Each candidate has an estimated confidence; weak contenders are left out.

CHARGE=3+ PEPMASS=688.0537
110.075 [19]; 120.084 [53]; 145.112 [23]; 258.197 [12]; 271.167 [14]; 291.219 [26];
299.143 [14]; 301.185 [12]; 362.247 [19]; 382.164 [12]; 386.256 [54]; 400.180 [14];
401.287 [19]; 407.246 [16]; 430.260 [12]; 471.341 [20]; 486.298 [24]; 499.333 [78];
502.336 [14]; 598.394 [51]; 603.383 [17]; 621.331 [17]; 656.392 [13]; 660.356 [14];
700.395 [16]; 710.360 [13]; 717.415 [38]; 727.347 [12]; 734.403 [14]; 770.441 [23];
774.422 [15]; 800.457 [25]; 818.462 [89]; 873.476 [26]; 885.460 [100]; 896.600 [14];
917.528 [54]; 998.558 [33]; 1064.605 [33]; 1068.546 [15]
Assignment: [iTRAQ4plex]-LQLVGDDIFVTNTTILR - high
Molecular formula: C90[13C]3H156N23[15N]O28
Explained intensity: 67%
Cleavages seen: 13 of 16
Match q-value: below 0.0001
Protein's organism: Acidithiobacillus ferrooxidans
Observed mass: 2061.139 Da
Peak assignments: b7 885.460, y7 818.462, b3 499.333, b2 386.256, y8 917.528, imm F 120.084, b4 598.394, y6 717.415, b8 998.558, y9 1064.605, y7-18 800.457, b6 770.441, a3 471.341, y3 401.287, y5 603.383, y6-17 700.395, y4 502.336, b1 258.197

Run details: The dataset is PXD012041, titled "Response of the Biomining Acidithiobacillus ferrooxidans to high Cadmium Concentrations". Origin (species): Acidithiobacillus ferrooxidans ATCC 53993. Sample conditions: strain: ATCC 53993; material: cells; itraq mix: control (114), adapted to 100 mM CdSO4 (115), 60 min shock in 75 mM CdSO4 (116). Proteins were proteolysed with trypsin. Instrument of acquisition: TripleTOF 5600.